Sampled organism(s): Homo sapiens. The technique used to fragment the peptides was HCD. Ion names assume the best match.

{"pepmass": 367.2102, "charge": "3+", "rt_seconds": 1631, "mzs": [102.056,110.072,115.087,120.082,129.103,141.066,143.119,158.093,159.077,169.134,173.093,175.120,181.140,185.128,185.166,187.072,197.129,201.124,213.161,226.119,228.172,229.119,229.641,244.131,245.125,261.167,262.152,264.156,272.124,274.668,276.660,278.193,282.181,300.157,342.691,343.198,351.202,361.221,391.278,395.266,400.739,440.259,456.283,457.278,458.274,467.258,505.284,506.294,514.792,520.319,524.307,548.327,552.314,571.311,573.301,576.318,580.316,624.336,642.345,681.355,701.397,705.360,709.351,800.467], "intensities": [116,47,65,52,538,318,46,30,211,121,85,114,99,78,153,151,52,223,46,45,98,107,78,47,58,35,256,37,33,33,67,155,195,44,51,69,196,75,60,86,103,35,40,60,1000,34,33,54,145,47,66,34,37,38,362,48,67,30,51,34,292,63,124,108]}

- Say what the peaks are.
  175.120 is y1, 262.152 is y2, 361.221 is y3, 458.274 is y4, 229.641 is y4²⁺, 573.301 is y5, 701.397 is y6, 351.202 is y6²⁺, 800.467 is y7, 400.739 is y7²⁺, 457.278 is y8²⁺, 514.792 is y9²⁺, 187.072 is b2, 300.157 is b3, 642.345 is b6, 158.093 is y1-NH3, 245.125 is y2-NH3, 440.259 is y4-H2O, 342.691 is y6-NH3²⁺, 624.336 is b6-H2O, 159.077 is a2, 169.134 is int(PV-CO), 185.166 is int(IV-CO), 197.129 is int(PV), 201.124 is int(DI-CO), 213.161 is int(IV), 228.172 is int(VK), 229.119 is int(DI), 244.131 is int(KD), 343.198 is int(VKD), 456.283 is int(DIVK)

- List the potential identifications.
  #1 ADIVKDPVSR (prob. 0.99)

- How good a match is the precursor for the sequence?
  The calculated m/z comes out at 367.2084, for an error of +4.9 ppm.

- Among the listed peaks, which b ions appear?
  b2, b3 and b6.

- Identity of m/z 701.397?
  Peak at m/z 701.397, assigned y6: the last 6 residues (KDPVSR), charge 1+.